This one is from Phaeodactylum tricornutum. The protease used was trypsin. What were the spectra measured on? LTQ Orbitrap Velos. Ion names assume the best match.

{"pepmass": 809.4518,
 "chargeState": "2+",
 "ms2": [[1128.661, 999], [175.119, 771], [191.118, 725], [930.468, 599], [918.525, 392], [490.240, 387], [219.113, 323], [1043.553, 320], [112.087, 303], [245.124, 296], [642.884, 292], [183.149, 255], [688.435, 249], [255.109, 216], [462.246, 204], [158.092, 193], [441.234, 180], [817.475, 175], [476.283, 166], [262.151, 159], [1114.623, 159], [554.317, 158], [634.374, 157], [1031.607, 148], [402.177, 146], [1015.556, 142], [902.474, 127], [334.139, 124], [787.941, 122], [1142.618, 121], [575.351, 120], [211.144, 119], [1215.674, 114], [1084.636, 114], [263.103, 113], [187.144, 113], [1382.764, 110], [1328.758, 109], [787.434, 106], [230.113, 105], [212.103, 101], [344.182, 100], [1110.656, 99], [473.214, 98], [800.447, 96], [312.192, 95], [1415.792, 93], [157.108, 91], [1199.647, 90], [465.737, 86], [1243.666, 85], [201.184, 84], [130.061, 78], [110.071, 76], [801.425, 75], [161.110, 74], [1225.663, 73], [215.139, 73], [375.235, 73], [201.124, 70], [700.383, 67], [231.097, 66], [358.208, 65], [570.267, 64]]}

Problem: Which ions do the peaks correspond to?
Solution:
- imm R-NH3, 112.087
- y1-H2O, 157.108
- y1-NH3, 158.092
- y1, 175.119
- internal PI-CO, 183.149
- internal IT-CO, 187.144
- a2, 191.118
- internal VT, 201.124
- internal PI, 211.144
- internal IT, 215.139
- b2, 219.113
- internal TE, 231.097
- y2-NH3, 245.124
- y2, 262.151
- internal FD, 263.103
- internal PIT, 312.192
- b3, 334.139
- internal ITE, 344.182
- y3-NH3, 358.208
- y3, 375.235
- internal PITE, 441.234
- a4, 462.246
- b8++, 465.737
- b4-NH3, 473.214
- y4, 476.283
- b4, 490.240
- internal PITEL, 554.317
- b5-NH3, 570.267
- y5, 575.351
- y11-NH3++, 634.374
- y11++, 642.884
- y6, 688.435
- b6, 700.383
- precursor-H2O++, 800.447
- b7, 801.425
- y7, 817.475
- a8, 902.474
- y8, 918.525
- b8, 930.468
- a9, 1015.556
- y9, 1031.607
- b9, 1043.553
- y10-H2O, 1110.656
- a10, 1114.623
- y10, 1128.661
- b10, 1142.618
- a11, 1215.674
- b11-H2O, 1225.663
- b11, 1243.666
- y12-NH3, 1382.764

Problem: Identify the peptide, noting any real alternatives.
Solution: AFDRPITELVTLSR
Match probability: 0.99
Alternative assignments: none in contention